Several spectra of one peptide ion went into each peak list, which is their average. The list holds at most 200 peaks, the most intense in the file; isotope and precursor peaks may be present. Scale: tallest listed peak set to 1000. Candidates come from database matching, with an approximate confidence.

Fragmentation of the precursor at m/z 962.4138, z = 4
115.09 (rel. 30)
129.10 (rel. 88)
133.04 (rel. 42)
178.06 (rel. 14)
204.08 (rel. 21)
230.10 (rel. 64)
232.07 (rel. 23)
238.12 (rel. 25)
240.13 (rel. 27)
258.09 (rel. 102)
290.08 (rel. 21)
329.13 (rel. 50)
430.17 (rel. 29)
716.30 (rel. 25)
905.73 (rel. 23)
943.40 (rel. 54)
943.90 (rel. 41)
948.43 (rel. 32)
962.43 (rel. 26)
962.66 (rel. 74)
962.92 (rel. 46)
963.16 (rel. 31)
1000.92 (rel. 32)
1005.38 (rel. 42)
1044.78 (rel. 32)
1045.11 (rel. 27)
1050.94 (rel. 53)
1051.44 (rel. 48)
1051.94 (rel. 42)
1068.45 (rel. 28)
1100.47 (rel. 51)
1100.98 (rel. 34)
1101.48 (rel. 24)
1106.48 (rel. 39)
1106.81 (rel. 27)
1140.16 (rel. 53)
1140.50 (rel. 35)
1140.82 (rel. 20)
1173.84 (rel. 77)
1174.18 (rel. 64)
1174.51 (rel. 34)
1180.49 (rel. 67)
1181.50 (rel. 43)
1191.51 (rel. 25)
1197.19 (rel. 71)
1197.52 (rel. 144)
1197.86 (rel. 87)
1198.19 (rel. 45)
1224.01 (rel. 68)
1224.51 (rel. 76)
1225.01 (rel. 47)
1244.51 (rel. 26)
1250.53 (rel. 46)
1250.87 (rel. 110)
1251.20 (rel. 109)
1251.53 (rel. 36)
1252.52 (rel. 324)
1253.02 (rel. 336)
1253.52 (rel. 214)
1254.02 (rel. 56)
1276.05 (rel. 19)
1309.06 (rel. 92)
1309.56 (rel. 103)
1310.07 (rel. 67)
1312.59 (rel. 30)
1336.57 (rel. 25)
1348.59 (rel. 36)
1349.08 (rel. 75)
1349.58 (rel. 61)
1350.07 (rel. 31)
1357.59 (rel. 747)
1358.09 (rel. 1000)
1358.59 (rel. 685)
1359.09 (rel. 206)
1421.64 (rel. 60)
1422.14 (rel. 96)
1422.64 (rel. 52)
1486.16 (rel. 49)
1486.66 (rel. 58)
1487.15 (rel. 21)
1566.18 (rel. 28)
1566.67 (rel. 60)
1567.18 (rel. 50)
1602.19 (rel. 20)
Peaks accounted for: 943.40 y16^2, 1050.94 y18^2, 1100.47 y19^2, 1180.49 y20^2, 1224.01 y21^2, 1252.52 y22^2, 1309.06 y23^2, 1357.59 y24^2, 1421.64 y25^2, 1486.16 y26^2, 1566.18 y27^2, 1197.19 y32^3, 1250.53 y33^3, 258.09 b2, 329.13 b3, 430.17 b4, 716.30 b7, 1005.38 b9, 1348.59 y24-H2O^2, 1349.08 y24-NH3^2, 230.10 a2, 204.08 int(C[+57.0215]A-CO), 232.07 int(C[+57.0215]A), 290.08 int(C[+57.0215]E), 133.04 imm C(cam), 943.90 y16^2 13C, 1051.44 y18^2 13C, 1051.94 y18^2 13C2, 1100.98 y19^2 13C, 1101.48 y19^2 13C2, 1197.52 y32^3 13C, 1197.86 y32^3 13C2, 1198.19 y32^3 13C3, 1224.51 y21^2 13C, 1225.01 y21^2 13C2, 1250.87 y33^3 13C, 1251.20 y33^3 13C2, 1251.53 y33^3 13C3, 1253.02 y22^2 13C, 1253.52 y22^2 13C2, 1254.02 y22^2 13C3, 1309.56 y23^2 13C, 1310.07 y23^2 13C2, 1349.58 y24-NH3^2 13C, 1350.07 y24-NH3^2 13C2, 1358.09 y24^2 13C, 1358.59 y24^2 13C2, 1359.09 y24^2 13C3, 1422.14 y25^2 13C, 1422.64 y25^2 13C2, 1486.66 y26^2 13C, 1487.15 y26^2 13C2, 1566.67 y27^2 13C, 1567.18 y27^2 13C2
Candidate peptides:
1. PC[+57.0215]ATTNAC[+57.0215]EKPIGSC[+57.0215]VTNPC[+57.0215]GPRSRC[+57.0215]GPC[+57.0215]NTFGY (90%)
Modified residues: carbamidomethylation on C2, carbamidomethylation on C8, carbamidomethylation on C15, carbamidomethylation on C20, carbamidomethylation on C26 and carbamidomethylation on C29; Formula: C155H244N50O53S6; Monoisotopic mass: 3845.6259 Da; Share of listed intensity explained: 85%; Cleavages seen: 15 of 33; Source protein: Keratin, type I cuticular Ha3-II (KRT33B, Q14525)

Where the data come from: Taxonomy: Homo sapiens. Fragmentation type: HCD.